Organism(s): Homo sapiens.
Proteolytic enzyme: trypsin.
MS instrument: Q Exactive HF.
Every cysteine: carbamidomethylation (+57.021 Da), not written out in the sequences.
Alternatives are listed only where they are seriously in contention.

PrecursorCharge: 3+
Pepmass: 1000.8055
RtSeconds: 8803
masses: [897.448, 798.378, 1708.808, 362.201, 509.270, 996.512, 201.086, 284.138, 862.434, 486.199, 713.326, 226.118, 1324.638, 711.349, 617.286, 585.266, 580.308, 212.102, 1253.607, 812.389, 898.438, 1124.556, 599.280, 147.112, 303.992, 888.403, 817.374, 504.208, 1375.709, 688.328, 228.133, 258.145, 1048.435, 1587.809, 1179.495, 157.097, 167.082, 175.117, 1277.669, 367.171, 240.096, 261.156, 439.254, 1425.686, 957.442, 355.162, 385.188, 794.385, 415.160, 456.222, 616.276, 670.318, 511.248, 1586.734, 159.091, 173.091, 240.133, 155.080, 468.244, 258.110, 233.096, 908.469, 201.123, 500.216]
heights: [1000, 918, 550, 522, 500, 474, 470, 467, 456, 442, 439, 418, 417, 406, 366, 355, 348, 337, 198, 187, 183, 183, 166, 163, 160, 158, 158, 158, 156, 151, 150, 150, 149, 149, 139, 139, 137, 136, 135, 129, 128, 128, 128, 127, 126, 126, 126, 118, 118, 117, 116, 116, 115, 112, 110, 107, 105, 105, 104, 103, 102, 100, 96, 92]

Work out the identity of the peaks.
{"147.112": "y1+", "362.201": "y3+", "509.270": "y4+", "580.308": "y5+", "711.349": "y6+", "798.378": "y7+", "897.448": "y8+", "996.512": "y9+", "1124.556": "y10+", "1253.607": "y11+", "1324.638": "y12+", "1425.686": "y13+", "1708.808": "y15+", "201.086": "b2+", "504.208": "b5+", "617.286": "b6+", "688.328": "b7+", "817.374": "b8+", "888.403": "b9+", "1048.435": "b10+", "1179.495": "b11+", "258.145": "y2-NH3+", "415.160": "b4-H2O+", "486.199": "b5-H2O+", "599.280": "b6-H2O+", "670.318": "b7-H2O+", "173.091": "a2+", "228.133": "int. QV", "284.138": "int. PW", "456.222": "int. PWTA", "585.266": "int. PWTAE", "713.326": "int. PWTAEQ", "159.091": "imm. W"}

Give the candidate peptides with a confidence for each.
EAMTAIAEACMLPWTAEQVVSMAFSQK (high)